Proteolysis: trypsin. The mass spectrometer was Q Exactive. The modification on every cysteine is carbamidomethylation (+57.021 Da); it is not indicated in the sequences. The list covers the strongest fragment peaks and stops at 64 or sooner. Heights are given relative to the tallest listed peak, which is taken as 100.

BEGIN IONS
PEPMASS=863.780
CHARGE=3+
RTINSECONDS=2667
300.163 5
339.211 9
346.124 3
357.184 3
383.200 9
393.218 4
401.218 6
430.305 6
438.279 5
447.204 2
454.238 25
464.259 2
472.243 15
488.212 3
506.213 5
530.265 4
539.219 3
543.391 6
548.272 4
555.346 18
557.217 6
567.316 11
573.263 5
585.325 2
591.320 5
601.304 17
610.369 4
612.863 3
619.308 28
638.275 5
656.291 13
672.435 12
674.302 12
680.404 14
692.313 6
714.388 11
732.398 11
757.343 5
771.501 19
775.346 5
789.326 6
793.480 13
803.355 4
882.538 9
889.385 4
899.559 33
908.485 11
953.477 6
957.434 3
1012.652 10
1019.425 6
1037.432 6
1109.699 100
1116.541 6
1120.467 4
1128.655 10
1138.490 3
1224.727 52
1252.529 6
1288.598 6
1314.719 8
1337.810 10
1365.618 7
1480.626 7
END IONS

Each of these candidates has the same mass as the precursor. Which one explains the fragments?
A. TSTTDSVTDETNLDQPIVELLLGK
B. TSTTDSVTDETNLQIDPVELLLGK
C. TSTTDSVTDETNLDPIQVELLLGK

Best fit: C
For the b and y ions, the match counts are 16 for A, 13 for B and 18 for C.

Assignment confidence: secure
Interpreted peaks: internal TDE = 346.124, y4 = 430.305, b5 = 506.213, y5 = 543.391, y10²⁺ = 555.346, internal PIQVE = 567.316, y11²⁺ = 612.863, y6 = 672.435, b7-H2O = 674.302, internal PIQVEL = 680.404, b7 = 692.313, y7 = 771.501, b8-H2O = 775.346, y8-NH3 = 882.538, y8 = 899.559, y9 = 1012.652, b10-H2O = 1019.425, b10 = 1037.432, y10 = 1109.699, b11-H2O = 1120.467, b11 = 1138.490, y11 = 1224.727, b12 = 1252.529, y12 = 1337.810, b13 = 1365.618, b14 = 1480.626